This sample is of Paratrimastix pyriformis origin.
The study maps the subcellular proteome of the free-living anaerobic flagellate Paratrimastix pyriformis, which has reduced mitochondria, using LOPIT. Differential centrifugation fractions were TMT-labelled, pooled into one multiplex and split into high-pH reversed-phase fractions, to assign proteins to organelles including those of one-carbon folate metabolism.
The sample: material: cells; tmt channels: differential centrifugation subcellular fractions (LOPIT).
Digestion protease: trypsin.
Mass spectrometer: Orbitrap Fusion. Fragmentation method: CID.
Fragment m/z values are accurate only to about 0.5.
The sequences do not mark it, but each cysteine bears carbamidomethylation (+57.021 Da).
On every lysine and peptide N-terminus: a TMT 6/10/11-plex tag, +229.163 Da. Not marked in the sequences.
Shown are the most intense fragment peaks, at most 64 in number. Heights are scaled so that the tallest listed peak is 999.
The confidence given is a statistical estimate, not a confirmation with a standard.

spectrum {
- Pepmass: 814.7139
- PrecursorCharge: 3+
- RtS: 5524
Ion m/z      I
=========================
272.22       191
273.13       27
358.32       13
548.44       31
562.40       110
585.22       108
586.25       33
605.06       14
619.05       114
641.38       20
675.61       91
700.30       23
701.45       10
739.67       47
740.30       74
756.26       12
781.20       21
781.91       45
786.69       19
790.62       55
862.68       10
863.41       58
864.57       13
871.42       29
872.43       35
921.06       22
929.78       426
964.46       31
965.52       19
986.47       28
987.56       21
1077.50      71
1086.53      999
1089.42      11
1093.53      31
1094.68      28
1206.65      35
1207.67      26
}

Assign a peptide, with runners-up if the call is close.
QPADDDDHLLETYDPTDPR, 99%

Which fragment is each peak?
b14++: 929.78
y2: 272.22
b9++: 619.05
b8++: 562.40
y5: 585.22
b10++: 675.61
y7: 863.41
b12++: 790.62
y10: 1206.65
y5 13C: 586.25
y9: 1093.53
y8: 964.46
b6: 871.42
b7: 986.47
y10 13C: 1207.67
y6: 700.30
b7 13C: 987.56
b4: 641.38
y8 13C: 965.52
b1: 358.32
y7 13C: 864.57
y6 13C: 701.45

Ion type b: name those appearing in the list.
b1, b4, b6, b7, b8, b9, b10, b12 and b14.